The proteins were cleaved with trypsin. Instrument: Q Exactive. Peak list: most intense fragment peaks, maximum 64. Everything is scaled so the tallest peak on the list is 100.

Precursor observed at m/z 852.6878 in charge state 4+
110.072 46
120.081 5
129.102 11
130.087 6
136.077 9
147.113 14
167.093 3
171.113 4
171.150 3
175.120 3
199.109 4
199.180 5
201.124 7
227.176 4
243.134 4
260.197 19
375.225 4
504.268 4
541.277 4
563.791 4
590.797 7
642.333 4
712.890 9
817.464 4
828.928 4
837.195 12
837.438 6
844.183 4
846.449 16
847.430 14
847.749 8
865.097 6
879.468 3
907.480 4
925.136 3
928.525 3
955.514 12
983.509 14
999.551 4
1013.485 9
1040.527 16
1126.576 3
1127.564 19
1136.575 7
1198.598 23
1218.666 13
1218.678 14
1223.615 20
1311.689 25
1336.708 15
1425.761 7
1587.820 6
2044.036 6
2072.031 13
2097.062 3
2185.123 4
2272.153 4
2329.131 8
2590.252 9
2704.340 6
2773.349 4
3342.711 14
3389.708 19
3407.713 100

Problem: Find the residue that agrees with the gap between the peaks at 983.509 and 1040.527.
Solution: The spacing comes out at 57.018. That corresponds to glycine (G), residue mass 57.021.

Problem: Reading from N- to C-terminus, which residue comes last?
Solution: The residue is lysine (K).

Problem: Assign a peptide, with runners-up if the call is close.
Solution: DRFVLSAGHGSALLYSM(+15.99)LHLSGFDLSIEDLK [confident, 98%]

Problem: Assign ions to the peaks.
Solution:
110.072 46 imm H
120.081 5 imm F
129.102 11 y1-H2O
130.087 6 y1-NH3
136.077 9 imm Y
147.113 14 y1
167.093 3 n/a
171.113 4 n/a
171.150 3 n/a
175.120 3 n/a
199.109 4 n/a
199.180 5 int LL-CO
201.124 7 int LS
227.176 4 int LL
243.134 4 int IE
260.197 19 y2
375.225 4 y3
504.268 4 y4
541.277 4 n/a
563.791 4 n/a
590.797 7 b12-H2O²⁺
642.333 4 n/a
712.890 9 b14²⁺
817.464 4 y7
828.928 4 b16-H2O²⁺
837.195 12 n/a
837.438 6 n/a
844.183 4 n/a
846.449 16 b8
847.430 14 n/a
847.749 8 n/a
865.097 6 n/a
879.468 3 n/a
907.480 4 n/a
925.136 3 n/a
928.525 3 n/a
955.514 12 a9
983.509 14 b9
999.551 4 n/a
1013.485 9 n/a
1040.527 16 b10
1126.576 3 n/a
1127.564 19 b11
1136.575 7 y10
1198.598 23 b12
1218.666 13 n/a
1218.678 14 n/a
1223.615 20 y11
1311.689 25 b13
1336.708 15 y12
1425.761 7 n/a
1587.820 6 b15
2044.036 6 a19
2072.031 13 b19
2097.062 3 y18
2185.123 4 b20
2272.153 4 b21
2329.131 8 n/a
2590.252 9 n/a
2704.340 6 b25
2773.349 4 b26-H2O
3342.711 14 n/a
3389.708 19 n/a
3407.713 100 precursor

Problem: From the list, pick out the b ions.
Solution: b8, b9, b10, b11, b12, b13, b14, b15, b19, b20, b21 and b25.

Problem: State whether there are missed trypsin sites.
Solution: Total missed: 1 (after R2).

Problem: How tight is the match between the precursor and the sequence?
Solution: The theoretical value, m/z 852.6881, yields a relative error of -0.3 ppm.